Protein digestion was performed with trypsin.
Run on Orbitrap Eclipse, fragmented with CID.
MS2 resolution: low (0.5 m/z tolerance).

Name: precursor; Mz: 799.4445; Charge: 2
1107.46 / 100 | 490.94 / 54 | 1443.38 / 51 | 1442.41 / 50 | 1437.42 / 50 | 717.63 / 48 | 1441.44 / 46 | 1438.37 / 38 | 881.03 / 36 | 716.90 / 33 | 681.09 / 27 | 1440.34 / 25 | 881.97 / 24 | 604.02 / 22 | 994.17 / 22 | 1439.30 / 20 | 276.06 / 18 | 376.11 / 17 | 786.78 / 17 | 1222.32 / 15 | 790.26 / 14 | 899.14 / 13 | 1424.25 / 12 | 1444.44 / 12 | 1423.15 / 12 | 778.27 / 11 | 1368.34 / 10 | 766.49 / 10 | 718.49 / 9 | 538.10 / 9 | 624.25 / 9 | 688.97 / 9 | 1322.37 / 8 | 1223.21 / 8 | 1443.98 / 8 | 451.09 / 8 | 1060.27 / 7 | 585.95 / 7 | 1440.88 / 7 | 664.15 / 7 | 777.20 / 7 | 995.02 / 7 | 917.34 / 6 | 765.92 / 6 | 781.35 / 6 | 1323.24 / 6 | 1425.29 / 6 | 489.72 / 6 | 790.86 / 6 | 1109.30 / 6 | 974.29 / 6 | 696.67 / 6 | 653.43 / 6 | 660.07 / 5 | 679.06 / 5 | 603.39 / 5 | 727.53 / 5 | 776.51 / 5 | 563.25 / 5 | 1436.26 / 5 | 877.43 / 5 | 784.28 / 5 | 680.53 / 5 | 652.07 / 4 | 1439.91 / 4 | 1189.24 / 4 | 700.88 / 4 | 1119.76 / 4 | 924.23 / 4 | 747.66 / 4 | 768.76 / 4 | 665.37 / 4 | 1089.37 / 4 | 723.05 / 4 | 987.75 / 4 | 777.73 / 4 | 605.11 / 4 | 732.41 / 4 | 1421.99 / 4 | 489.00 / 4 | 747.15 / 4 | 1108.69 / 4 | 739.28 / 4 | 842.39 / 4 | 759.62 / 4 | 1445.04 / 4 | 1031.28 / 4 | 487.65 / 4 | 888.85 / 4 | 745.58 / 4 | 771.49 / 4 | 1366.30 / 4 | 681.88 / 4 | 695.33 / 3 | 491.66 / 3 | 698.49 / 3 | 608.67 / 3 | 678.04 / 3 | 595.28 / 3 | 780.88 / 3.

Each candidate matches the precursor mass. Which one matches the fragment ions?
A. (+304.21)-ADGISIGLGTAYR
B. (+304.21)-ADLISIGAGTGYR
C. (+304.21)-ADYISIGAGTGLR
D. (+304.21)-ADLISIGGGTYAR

D ((+304.21)-ADLISIGGGTYAR). In terms of matched b and y ions, the counts are 8 for A, 13 for B, 5 for C and 15 for D.

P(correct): 99%
Fragment assignments:
376.11	b1
490.94	b2
585.95	b3-H2O
604.02	b3
605.11	b3 M+1
624.25	y6
664.15	y7-NH3
681.09	y7
777.20	y8-NH3
790.26	precursor-H2O²⁺
881.03	y9
881.97	y9 M+1
899.14	b6-H2O
917.34	b6
974.29	b7
994.17	y10
995.02	y10 M+1
1031.28	b8
1089.37	y11-H2O
1107.46	y11
1222.32	y12
1223.21	y12 M+1